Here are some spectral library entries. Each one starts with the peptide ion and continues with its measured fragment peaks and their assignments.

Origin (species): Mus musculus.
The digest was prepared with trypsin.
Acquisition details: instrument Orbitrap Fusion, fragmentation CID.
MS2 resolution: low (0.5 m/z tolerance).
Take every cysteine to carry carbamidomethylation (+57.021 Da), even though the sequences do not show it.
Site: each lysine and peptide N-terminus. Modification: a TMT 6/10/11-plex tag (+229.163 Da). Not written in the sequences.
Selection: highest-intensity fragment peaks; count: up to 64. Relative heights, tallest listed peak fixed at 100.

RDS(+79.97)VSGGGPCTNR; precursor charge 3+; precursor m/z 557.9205
x=215.46 y=1
x=251.39 y=2
x=285.73 y=7 = b3-H3PO4++
x=321.18 y=2
x=335.35 y=8 = b4-H3PO4++
x=369.75 y=2
x=409.26 y=1
x=418.78 y=6
x=427.84 y=1
x=444.42 y=3 = y9-H2O++
x=473.31 y=3 = a2
x=484.76 y=1
x=509.17 y=8
x=510.22 y=1
x=513.27 y=3
x=515.82 y=1
x=519.49 y=15
x=525.38 y=100 = precursor-H3PO4+++
x=526.12 y=3
x=526.81 y=2
x=531.47 y=4
x=546.26 y=2
x=551.96 y=19 = precursor-H2O+++
x=665.90 y=2
x=818.60 y=4 = y8
x=905.46 y=3 = y9
Match confidence: 0.98

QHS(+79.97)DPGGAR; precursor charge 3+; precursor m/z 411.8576
x=229.22 y=5
x=234.25 y=3
x=248.20 y=2
x=282.98 y=2 = b3-H3PO4++
x=331.67 y=4 = b3++
x=340.26 y=23 = b4-H3PO4++
x=358.48 y=2
x=360.21 y=2 = y4
x=362.87 y=5
x=373.23 y=4
x=374.00 y=2
x=379.32 y=100 = precursor-H3PO4+++
x=380.18 y=3
x=385.36 y=3
x=387.78 y=1
x=388.54 y=1
x=389.20 y=35 = b4++
x=395.34 y=12
x=402.84 y=2
x=405.92 y=3 = precursor-H2O+++
x=438.71 y=1
x=457.23 y=24 = y5
x=458.35 y=5 = y5 isotope
x=495.21 y=2
x=496.39 y=1
x=641.35 y=1 = y7-H3PO4
Match confidence: 0.99